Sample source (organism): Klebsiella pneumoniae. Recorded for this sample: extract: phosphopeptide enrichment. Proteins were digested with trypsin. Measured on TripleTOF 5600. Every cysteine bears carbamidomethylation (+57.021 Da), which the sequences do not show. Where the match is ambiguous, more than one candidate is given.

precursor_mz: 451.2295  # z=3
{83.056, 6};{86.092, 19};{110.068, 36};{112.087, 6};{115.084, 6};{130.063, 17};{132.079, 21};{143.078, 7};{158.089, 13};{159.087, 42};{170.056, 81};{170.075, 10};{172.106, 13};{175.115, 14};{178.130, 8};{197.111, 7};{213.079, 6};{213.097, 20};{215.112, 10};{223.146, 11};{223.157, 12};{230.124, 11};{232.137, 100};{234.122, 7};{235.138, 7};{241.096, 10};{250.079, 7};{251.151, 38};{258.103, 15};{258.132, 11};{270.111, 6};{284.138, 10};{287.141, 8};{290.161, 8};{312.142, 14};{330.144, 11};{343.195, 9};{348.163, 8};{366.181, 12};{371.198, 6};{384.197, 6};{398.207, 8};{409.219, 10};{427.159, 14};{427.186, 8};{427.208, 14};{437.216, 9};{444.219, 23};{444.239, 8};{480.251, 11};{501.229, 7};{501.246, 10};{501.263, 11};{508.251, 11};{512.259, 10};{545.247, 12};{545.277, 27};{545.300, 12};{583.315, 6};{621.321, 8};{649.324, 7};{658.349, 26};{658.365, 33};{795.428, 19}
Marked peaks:
| m/z | ion |
|---|---|
| 112.087 | immonium R-NH3 |
| 215.112 | y2-NH3 |
| 230.124 | a2 |
| 232.137 | y2 |
| 330.144 | y3-NH3 |
| 398.207 | y7^2+ |
| 427.186 | y4-NH3 |
| 444.219 | y4 |
| 512.259 | y9^2+ |
| 545.277 | y5 |
| 658.349 | y6 |
Matches:
1. WAADIHITPDGR (prob. 99%)
Formula: C60H90N18O18
Theoretical neutral mass: 1350.6680 Da
Intensity explained: 25%
Cleavages seen: 6 of 11
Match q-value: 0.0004
Observed mass: 1350.667 Da